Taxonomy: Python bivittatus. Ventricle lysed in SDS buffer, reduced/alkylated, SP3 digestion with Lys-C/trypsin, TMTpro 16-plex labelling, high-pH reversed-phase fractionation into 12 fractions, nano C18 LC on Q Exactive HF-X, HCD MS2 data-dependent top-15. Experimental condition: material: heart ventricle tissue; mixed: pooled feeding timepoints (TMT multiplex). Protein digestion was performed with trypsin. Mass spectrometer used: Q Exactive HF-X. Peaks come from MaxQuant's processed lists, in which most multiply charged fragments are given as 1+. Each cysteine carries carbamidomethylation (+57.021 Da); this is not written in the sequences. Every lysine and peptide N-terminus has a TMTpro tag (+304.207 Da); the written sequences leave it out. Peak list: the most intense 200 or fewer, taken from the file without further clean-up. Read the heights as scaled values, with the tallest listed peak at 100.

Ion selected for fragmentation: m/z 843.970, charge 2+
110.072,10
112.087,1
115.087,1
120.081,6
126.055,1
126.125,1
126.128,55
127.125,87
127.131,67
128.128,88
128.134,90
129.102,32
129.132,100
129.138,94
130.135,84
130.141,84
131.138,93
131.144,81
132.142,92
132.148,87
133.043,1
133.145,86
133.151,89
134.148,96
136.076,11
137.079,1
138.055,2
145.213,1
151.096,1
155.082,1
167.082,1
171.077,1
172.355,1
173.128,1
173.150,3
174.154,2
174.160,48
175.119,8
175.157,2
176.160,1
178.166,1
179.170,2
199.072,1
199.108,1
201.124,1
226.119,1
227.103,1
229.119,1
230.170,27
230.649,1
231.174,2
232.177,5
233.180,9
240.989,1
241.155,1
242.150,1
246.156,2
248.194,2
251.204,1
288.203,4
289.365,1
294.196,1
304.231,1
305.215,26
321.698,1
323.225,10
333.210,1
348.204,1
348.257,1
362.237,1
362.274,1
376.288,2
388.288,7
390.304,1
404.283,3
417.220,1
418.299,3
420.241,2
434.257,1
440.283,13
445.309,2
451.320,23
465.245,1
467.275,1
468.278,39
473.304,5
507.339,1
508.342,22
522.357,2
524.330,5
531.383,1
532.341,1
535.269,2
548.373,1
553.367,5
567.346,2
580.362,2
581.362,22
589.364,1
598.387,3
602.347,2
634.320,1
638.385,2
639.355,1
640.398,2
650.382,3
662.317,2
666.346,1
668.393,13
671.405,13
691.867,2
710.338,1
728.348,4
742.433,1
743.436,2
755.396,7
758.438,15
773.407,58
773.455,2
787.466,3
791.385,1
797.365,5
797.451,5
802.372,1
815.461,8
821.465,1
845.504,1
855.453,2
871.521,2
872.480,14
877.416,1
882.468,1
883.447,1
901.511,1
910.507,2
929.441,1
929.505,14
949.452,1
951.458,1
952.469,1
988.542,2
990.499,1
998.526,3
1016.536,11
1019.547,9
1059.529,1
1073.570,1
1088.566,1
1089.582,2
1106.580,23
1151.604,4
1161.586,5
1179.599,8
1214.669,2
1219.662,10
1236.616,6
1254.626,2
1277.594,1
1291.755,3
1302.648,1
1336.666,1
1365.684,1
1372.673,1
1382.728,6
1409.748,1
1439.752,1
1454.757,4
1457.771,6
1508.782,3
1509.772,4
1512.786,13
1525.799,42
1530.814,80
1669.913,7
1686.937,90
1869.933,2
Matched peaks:
451.32	y1 +K
508.34	y2 +G
671.41	y3 +Y
758.44	y4 +S
872.48	y5 +N
1019.55	y6 +F
1106.58	y7 +S
1219.66	y8 +I
468.28	b1 +Y
581.36	b2 +I
668.39	b3 +S
815.46	b4 +F
929.51	b5 +N
1016.54	b6 +S
1179.60	b7 +Y
1236.62	b8 +G
855.45	y5-17
1088.57	y7-18
650.38	b3-18
797.45	b4-18
998.53	b6-18
1161.59	b7-18
440.28	a1
553.37	a2
640.40	a3
787.47	a4
901.51	a5
988.54	a6
1151.60	a7
1686.94	precursor
120.08	Imm-F
136.08	Imm-Y
305.22	intact tag
126.13	tag reporter
126.13	tag reporter
127.13	tag reporter
127.13	tag reporter
128.13	tag reporter
128.13	tag reporter
129.13	tag reporter
129.14	tag reporter
130.14	tag reporter
130.14	tag reporter
131.14	tag reporter
131.14	tag reporter
132.14	tag reporter
132.15	tag reporter
133.15	tag reporter
133.15	tag reporter
134.15	tag reporter
137.08	Imm-Y 13C
Interpretation: YISFNSYGK, probability 0.99
Molecular formula: C67[13C]14H121N13[15N]4O21
Intensity explained: 77%
Cleavages seen: 8 of 8
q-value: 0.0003
Protein's organism: Python bivittatus
Measured neutral mass: 1685.925 Da